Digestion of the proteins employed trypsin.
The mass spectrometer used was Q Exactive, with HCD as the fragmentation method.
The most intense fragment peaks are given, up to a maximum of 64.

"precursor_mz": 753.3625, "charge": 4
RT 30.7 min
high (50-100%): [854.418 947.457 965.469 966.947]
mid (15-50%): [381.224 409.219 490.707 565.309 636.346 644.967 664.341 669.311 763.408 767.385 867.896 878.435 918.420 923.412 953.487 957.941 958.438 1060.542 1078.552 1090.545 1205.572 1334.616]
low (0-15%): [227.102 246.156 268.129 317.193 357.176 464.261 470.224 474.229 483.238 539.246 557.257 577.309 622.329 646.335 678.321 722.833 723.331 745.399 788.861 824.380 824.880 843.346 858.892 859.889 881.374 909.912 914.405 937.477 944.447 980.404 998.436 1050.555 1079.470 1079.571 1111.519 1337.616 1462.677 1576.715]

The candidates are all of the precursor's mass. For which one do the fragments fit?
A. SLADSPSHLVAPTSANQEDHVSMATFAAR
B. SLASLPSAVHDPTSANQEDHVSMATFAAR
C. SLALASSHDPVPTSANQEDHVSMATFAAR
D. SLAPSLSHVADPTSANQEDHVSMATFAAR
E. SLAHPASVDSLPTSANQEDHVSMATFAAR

Option E.

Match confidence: 0.99
Labelled peaks: y18^2+ = 966.947, y8 = 854.418, b10-H2O = 947.457, b10 = 965.469, b4 = 409.219, y16^2+ = 867.896, y10 = 1090.545, y17^2+ = 918.420, b9 = 878.435, y18^3+ = 644.967, b11-H2O = 1060.542, y18-NH3^2+ = 958.438, b11 = 1078.552, y9 = 953.487, y6 = 636.346, y5 = 565.309, y11 = 1205.572, y18-H2O^2+ = 957.941, b7 = 664.341, y7 = 767.385, y12 = 1334.616, a4 = 381.224, b8 = 763.408, y14^2+ = 788.861, y15^2+ isotope = 824.880, y4 = 464.261, a11 = 1050.555, b8-H2O = 745.399, y3 = 317.193, b10^2+ = 483.238, y15^2+ = 824.380, b6 = 577.309, int(PASVD) = 470.224, b7-H2O = 646.335, b10-H2O^2+ = 474.229, y17-NH3^2+ = 909.912, y2 = 246.156, y14 = 1576.715, y16-H2O^2+ = 858.892, y13 = 1462.677, int(PASVDS) = 557.257, y13-NH3^2+ = 723.331, y13-H2O^2+ = 722.833, int(PTSA) = 357.176, a10 = 937.477